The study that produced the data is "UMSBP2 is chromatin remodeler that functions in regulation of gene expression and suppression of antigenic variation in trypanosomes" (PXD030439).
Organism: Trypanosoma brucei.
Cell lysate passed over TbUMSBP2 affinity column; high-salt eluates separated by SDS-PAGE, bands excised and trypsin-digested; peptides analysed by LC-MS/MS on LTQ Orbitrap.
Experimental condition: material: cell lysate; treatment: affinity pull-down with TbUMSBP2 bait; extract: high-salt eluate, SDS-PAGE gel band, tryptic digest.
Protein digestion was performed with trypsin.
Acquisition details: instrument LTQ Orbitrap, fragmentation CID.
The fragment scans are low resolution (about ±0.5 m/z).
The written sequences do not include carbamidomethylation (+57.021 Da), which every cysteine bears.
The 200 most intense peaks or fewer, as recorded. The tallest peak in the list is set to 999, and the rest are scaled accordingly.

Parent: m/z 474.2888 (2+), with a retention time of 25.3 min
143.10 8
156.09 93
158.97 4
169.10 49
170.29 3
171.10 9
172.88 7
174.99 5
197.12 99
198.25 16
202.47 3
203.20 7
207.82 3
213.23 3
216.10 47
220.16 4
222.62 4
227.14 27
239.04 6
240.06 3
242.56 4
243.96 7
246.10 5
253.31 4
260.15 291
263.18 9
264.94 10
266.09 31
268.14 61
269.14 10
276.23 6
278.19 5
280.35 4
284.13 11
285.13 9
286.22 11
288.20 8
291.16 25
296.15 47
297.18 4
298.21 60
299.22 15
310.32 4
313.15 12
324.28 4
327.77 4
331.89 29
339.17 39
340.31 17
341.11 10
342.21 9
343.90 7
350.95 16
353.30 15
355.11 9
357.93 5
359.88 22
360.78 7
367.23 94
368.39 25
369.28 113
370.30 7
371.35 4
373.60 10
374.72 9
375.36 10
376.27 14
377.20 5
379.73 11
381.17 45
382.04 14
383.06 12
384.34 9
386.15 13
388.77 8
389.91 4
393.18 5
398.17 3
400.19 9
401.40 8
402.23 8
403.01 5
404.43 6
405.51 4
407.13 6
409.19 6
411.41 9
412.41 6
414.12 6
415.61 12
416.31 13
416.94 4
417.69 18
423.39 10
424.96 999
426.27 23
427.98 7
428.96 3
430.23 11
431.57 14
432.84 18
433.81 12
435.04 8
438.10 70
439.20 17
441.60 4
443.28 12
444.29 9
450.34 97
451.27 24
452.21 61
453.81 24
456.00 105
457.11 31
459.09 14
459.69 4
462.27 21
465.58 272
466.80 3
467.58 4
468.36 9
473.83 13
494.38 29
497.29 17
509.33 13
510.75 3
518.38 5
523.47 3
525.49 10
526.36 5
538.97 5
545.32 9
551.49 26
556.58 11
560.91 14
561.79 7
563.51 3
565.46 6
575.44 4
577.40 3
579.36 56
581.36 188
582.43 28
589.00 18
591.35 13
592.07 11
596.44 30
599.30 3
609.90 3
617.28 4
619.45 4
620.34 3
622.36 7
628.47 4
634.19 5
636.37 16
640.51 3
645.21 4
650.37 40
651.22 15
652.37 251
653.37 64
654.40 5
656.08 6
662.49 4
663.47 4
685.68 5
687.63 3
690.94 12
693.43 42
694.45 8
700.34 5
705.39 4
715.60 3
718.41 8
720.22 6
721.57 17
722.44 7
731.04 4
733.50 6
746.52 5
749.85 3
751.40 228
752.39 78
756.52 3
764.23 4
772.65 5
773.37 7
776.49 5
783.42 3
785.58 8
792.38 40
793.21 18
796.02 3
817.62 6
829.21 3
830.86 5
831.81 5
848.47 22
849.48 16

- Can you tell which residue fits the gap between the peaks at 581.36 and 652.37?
  Subtraction gives 71.01, which matches the residue mass of alanine (A) (71.04).

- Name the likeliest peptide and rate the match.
  VPVAIVAAAH [high, 99%]

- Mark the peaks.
  156.09: y1, 169.10: a2, 197.12: b2, 227.14: y2, 268.14: a3, 291.16: y6++, 296.15: b3, 298.21: y3, 339.17: a4, 367.23: b4, 368.39: b4 iso1, 369.28: y4, 370.30: y4 iso1, 424.96: y9++, 462.27: b5-H2O, 465.58: parent-H2O++, 579.36: b6, 581.36: y6, 582.43: y6 iso1, 650.37: b7, 651.22: b7 iso1, 652.37: y7, 653.37: y7 iso1, 693.43: a8, 751.40: y8, 752.39: y8 iso1, 792.38: b9, 793.21: b9 iso1, 848.47: y9

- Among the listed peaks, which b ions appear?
  b2, b3, b4, b6, b7 and b9.

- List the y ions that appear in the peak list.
  y1, y2, y3, y4, y6, y7, y8 and y9.

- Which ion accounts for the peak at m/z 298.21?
  The signal at m/z 298.21 is annotated y3: the last 3 residues (AAH), charge 1+.

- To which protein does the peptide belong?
  Pyruvate, phosphate dikinase (Tb11.02.4150, Q385E1), residues 884 to 893.